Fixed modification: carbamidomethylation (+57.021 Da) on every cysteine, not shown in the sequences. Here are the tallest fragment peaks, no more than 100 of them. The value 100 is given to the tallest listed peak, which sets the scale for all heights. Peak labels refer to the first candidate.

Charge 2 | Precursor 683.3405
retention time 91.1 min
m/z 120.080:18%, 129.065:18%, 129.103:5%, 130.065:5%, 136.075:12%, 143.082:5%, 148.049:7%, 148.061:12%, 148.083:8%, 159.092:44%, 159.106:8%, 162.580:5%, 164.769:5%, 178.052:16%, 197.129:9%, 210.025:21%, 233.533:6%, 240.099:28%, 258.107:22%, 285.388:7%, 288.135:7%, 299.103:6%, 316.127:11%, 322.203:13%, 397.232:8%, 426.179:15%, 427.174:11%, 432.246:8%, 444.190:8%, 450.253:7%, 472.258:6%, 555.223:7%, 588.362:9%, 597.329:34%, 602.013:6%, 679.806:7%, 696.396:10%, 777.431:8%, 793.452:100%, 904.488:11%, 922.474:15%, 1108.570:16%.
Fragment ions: 322.203 [y3 +NGK(+4)]; 450.253 [y4 +Q]; 597.329 [y5 +F]; 696.396 [y6 +V]; 793.452 [y7 +P]; 397.232 [y7^2]; 1108.570 [y9 +WE]; 258.107 [b2 +EQ]; 444.190 [b3 +W]; 904.488 [y8-H2O]; 240.099 [b2-H2O]; 426.179 [b3-H2O]; 555.223 [b4-H2O]; 197.129 [int. PV]; 288.135 [int. WE-CO]; 316.127 [int. WE]; 472.258 [int. PVFQ]; 120.080 [imm. F]; 159.092 [imm. W]
Possible peptides:
1. EQWEPVFQNGK(+4) (0.99)
Molecular formula: C62H84[2H]4N16O19; Error: +0.1 ppm; Protein match: Protein FRG1 (FRG1, Q14331); Species: Homo sapiens; Observed mass: 1364.666 Da; Residues the ladder does not order: E1-Q2, N9-K11

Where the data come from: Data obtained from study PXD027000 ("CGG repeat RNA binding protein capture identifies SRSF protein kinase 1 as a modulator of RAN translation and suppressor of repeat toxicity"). Sample source (organism): Homo sapiens. Sample conditions: strain: HEK293T; material: cells; extract: FLAG pull-down of PP7-tagged RNA. Digestion enzyme: trypsin. Data were collected with HCD fragmentation on Orbitrap Fusion.